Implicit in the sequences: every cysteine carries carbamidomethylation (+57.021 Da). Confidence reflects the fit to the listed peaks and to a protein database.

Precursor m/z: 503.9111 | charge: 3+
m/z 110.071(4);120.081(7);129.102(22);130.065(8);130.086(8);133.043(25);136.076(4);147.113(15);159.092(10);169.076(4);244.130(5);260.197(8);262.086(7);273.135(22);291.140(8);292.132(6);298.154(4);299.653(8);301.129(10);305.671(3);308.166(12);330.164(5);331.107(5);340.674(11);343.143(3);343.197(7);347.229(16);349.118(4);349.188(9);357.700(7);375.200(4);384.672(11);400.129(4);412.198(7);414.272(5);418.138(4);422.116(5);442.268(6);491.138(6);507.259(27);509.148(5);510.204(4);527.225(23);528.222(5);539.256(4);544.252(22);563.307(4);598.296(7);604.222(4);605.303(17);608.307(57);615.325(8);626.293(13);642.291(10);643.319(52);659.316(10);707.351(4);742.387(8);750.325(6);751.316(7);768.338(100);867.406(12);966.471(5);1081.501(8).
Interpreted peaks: 147.113 is y1 +K; 260.197 is y2 +L; 347.229 is y3 +S; 507.259 is y4 +C; 608.307 is y5 +T; 768.338 is y6 +C; 384.672 is y6²⁺; 867.406 is y7 +V; 966.471 is y8 +V; 1081.501 is y9 +D; 605.303 is y10²⁺ +K; 301.129 is b2 +NW; 544.252 is b4 +KD; 643.319 is b5 +V; 742.387 is b6 +V; 129.102 is y1-H2O; 130.086 is y1-NH3; 750.325 is y6-H2O; 751.316 is y6-NH3; 412.198 is b3-NH3; 527.225 is b4-NH3; 626.293 is b5-NH3; 273.135 is a2; 615.325 is a5; 244.130 is KD internal; 262.086 is CT internal; 331.107 is TCS-H2O internal; 343.197 is KDV internal; 349.118 is TCS internal; 422.116 is CTC internal; 442.268 is KDVV internal; 509.148 is CTCS internal; 133.043 is Imm-C(cam); 159.092 is Imm-W
Possible sequences: {"NWKDVVCTCSLK": "99%"}
Calculated monoisotopic mass: 1508.7116 Da | Precursor mass error: -0.1 ppm | Share of listed intensity explained: 76%

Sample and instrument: Recorded for this sample: run type: standard. The fragmentation method was HCD. Material: synthetic peptides.